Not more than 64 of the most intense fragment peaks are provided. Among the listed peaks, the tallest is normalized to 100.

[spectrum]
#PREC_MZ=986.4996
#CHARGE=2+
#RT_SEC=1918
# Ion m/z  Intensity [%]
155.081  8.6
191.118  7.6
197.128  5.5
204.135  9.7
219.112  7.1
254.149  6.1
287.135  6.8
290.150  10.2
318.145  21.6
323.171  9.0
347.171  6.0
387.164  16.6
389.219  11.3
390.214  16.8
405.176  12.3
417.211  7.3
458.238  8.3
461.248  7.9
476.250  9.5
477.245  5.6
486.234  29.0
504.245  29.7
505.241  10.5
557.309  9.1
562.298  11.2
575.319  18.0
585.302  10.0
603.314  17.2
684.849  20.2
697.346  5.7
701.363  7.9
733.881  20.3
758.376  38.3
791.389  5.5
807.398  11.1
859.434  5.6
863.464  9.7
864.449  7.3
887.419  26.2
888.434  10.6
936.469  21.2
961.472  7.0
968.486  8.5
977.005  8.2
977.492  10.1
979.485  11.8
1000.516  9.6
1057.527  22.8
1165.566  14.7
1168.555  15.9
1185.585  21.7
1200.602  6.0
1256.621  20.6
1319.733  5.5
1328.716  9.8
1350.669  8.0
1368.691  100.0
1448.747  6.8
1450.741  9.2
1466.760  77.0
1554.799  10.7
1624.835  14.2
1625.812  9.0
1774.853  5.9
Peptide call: AFQGTPLAQAVEGPSENVR as its M+1 isotope
Probability: 90%
Modified residues: none; Formula: C85H135N25O29; Calculated monoisotopic mass: 1969.9858 Da; Cleavages seen: 9 of 18; From protein: Cytochrome b-c1 complex subunit 1, mitochondrial (UQCRC1, P31930); Residues: 191-209; Species: Homo sapiens; Observed mass: 1970.985 Da (M+1 peak); Order taken from the database: A1-F2, G4-T5, P6-L7, A10-V11, P14-R19
Ion assignments: 701.363 (y6), 758.376 (y7), 887.419 (y8), 1057.527 (y10), 1185.585 (y11), 1256.621 (y12), 1466.760 (y14), 733.881 (y14²⁺), 1624.835 (y16), 219.112 (b2), 347.171 (b3), 505.241 (b5), 1168.555 (y11-NH3), 1448.747 (y14-H2O), 387.164 (b4-NH3), 968.486 (b10-NH3), 1350.669 (b14-NH3), 191.118 (a2), 477.245 (a5), 977.492 (p-NH3²⁺), 287.135 (internal QGT)

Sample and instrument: This sample is of Homo sapiens origin. Experimental condition: run type: fraction series; strain: MHCC97H; material: cells; health: hepatocellular carcinoma; method: Q Exactive, data-dependent LC-MS/MS; fraction: fraction 6. Precursors were fragmented using HCD.